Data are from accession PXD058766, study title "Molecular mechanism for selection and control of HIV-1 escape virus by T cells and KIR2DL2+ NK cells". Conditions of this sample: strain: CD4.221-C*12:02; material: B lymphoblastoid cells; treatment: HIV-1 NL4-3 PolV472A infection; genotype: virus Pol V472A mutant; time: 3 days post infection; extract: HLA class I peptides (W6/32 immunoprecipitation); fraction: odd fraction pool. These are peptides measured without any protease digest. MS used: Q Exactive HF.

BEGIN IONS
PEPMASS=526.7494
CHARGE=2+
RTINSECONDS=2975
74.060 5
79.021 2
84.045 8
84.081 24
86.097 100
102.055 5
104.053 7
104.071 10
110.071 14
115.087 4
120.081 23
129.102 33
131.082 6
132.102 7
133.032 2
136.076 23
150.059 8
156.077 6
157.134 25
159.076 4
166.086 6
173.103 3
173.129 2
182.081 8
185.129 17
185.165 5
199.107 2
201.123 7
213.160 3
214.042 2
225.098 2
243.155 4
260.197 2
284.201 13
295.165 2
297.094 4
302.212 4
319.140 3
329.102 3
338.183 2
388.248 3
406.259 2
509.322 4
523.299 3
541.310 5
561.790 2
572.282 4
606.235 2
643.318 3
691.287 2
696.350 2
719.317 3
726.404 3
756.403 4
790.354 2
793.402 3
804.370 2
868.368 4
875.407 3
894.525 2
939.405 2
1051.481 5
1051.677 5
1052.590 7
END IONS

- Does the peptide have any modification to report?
  Yes, the following: oxidation on M8.

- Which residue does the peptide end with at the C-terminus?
  Methionine (M).

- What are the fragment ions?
    150.059 y1
  297.094 y2
  868.368 y7
  939.405 y8
  185.129 b2
  756.403 b7
  691.287 y6-CH4SO
  804.370 y7-CH4SO
  875.407 y8-CH4SO
  157.134 a2
  173.129 internal IS-CO
  201.123 internal IS
  225.098 internal SH
  338.183 internal ISH
  86.097 immonium L/I
  104.053 immonium M
  110.071 immonium H
  136.076 immonium Y

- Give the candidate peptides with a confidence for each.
  - LAISHYAM[Oxidation]M - 0.99

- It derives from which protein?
  Tyrosine-protein kinase JAK1 (JAK1, P23458, Homo sapiens), residues 195 to 203.